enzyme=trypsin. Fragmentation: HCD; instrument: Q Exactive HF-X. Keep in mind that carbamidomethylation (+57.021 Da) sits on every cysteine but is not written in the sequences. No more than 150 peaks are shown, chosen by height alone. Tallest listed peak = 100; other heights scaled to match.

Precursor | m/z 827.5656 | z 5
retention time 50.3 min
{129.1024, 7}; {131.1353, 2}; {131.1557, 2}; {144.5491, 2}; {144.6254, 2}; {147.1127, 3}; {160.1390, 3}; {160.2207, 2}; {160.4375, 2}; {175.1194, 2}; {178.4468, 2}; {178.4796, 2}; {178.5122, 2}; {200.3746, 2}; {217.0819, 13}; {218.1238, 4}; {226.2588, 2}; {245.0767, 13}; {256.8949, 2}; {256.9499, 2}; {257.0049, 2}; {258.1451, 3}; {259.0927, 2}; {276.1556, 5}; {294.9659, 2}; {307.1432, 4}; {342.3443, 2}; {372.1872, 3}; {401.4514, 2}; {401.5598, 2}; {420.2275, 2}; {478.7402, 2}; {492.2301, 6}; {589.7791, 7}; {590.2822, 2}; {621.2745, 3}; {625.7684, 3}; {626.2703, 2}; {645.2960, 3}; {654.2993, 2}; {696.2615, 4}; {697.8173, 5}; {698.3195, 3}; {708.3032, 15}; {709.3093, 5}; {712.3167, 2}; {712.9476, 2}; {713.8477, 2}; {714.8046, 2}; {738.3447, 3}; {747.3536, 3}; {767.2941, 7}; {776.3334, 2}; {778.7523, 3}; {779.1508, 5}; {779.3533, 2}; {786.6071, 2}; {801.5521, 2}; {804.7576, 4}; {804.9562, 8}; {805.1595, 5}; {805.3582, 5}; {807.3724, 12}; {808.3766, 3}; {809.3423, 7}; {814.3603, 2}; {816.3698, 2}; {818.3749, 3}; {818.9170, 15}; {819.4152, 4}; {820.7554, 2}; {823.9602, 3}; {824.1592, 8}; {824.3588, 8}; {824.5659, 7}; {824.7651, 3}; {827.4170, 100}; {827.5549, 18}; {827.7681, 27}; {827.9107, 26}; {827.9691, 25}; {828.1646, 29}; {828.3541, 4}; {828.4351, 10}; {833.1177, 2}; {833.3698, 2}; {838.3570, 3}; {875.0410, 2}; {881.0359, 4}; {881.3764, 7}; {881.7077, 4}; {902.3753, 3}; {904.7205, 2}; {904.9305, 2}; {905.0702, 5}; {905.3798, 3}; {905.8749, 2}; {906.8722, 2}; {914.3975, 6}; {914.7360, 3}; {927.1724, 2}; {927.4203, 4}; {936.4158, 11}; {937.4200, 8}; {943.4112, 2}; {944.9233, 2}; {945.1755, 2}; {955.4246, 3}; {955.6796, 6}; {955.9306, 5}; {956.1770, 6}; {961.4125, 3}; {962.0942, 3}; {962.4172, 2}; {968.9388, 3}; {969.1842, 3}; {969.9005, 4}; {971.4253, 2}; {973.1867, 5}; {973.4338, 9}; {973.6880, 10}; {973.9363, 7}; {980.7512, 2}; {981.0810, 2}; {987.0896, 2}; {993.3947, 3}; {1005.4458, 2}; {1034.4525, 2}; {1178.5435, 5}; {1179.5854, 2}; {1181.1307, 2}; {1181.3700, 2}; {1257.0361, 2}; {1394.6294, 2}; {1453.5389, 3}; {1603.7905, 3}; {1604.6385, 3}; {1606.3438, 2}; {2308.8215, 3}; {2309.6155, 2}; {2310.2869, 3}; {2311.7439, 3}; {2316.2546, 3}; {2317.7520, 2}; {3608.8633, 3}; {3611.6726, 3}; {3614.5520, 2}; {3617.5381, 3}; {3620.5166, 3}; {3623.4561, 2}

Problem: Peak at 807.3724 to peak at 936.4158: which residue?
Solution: Observed 129.0434, residue mass 129.0426, matched to glutamate (E).

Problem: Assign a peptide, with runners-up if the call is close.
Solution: DEAGGHEAPEKETAEEEEKQSTEEVSEK[+114.0429]EVSESEEK
Match probability: 99%

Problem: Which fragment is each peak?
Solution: y6 708.3032; a2 217.0819; b2 245.0767; y7 807.3724; y8 936.4158; p-NH3^5+ 824.1592; p-NH3^5+ iso1 824.3588; y8 iso1 937.4200; y9^2+ 589.7791; b24^3+ iso1 881.3764; y1-H2O 129.1024; b8 767.2941; p-NH3^5+ iso2 824.5659; y4 492.2301; y11^2+ 697.8173; y9 1178.5435; y6 iso1 709.3093; y2 276.1556; b18^2+ 969.9005; b24^3+ 881.0359; b24^3+ iso2 881.7077; b7 696.2615; b12^2+ 625.7684; y7 iso1 808.3766; y24^3+ 962.0942; p-NH3^5+ iso3 824.7651; y2-H2O 258.1451; b10 993.3947; y10-H2O^2+ 645.2960; y11^2+ iso1 698.3195; p-H2O^5+ 823.9602; y12-H2O^2+ 738.3447; b17^2+ 905.3798; y12^2+ 747.3536; y1 147.1127; y5 621.2745; y34^5+ 778.7523; y11 1394.6294; b15^2+ 776.3334; y9^2+ iso1 590.2822; y10^2+ 654.2993; b12^2+ iso1 626.2703; b17^2+ iso1 905.8749; y17^2+ 1034.4525